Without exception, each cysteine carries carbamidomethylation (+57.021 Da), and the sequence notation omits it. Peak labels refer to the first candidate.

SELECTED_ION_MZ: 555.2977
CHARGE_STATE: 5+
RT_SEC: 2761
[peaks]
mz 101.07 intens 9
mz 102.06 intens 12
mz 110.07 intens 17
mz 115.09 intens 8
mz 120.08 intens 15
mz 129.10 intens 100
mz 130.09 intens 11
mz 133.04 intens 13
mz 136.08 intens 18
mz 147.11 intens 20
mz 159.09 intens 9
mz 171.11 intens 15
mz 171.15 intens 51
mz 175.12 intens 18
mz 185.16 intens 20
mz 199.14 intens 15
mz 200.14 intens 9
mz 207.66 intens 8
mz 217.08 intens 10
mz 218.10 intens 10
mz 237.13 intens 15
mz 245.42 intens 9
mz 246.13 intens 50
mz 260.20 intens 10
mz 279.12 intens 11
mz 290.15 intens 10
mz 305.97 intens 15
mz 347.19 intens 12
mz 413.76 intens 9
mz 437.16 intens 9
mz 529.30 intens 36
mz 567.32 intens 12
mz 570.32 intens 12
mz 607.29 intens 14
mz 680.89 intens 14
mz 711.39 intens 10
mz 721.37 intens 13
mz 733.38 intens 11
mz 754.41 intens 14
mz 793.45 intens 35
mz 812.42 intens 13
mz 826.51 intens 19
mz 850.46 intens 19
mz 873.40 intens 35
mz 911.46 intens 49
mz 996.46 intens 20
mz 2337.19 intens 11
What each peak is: 147.11 y1 +K, 260.20 y2 +L, 826.51 y7, 413.76 y7++, 680.89 y11++, 793.45 y13++ +PQ, 529.30 y13+++, 850.46 y14++ +N, 567.32 y14+++, 200.14 b2 +AK, 570.32 b6, 129.10 y1-H2O, 130.09 y1-NH3, 101.07 immonium Q, 102.06 immonium E, 133.04 immonium C(cam), 136.08 immonium Y
Plausible peptides:
1. AKELGATECINPQDYKKPIQEVLK (confidence 0.90)
Mods: only the fixed ones; Formula: C122H202N32O39S; Theoretical neutral mass: 2771.4528 Da; Precursor error: -0.2 ppm; Share of listed intensity explained: 41%; Bond coverage: 8 of 23; Observed mass: 2771.452 Da; Order not shown by the fragments: A1-K2, E3-A6, T7-I10, P12-Q13, D14-K17, P18-V22

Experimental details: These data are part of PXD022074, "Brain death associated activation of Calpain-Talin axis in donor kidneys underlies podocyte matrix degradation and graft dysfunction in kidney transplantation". In terms of species, the sample is from Homo sapiens. Experimental condition: run type: fraction series; material: kidney cortex biopsy, pooled; fraction: gel slice 16. Cleaved with trypsin. Instrument for these spectra: Q Exactive HF.